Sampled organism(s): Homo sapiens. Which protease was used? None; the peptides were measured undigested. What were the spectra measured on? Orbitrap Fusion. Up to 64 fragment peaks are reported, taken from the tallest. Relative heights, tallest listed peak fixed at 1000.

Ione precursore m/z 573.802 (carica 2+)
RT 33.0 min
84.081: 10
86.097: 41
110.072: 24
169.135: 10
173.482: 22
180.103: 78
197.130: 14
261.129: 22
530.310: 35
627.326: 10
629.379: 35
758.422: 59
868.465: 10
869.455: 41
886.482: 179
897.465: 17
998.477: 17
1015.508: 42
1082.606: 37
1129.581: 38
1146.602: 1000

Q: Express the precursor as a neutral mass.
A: 1145.589 Da, which is the difference m/z − 1.00728 multiplied by 2.

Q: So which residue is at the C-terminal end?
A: L/I, leucine or isoleucine.

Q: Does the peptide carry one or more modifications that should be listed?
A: Reportable modification: yes; oxidation on M2.

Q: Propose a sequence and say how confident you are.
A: LM[Oxidation]QEVNRQL
Est. probability: 0.99
Other possibilities: nothing close

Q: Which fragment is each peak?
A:
L/I immonium	86.10
b2-CH4SO	197.13
b2	261.13
y4	530.31
y5	629.38
y6	758.42
y7-H2O	868.47
y7-NH3	869.46
y7	886.48
b8-NH3	998.48
b8	1015.51
p	1146.60

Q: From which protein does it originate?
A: Coiled-coil domain-containing protein 85B (CCDC85B, Q15834), residues 45 to 53.

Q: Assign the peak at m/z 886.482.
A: That's y7 at m/z 886.482, in other words the last 7 residues (QEVNRQL), charge 1+.

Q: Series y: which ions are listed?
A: y4, y5, y6 and y7.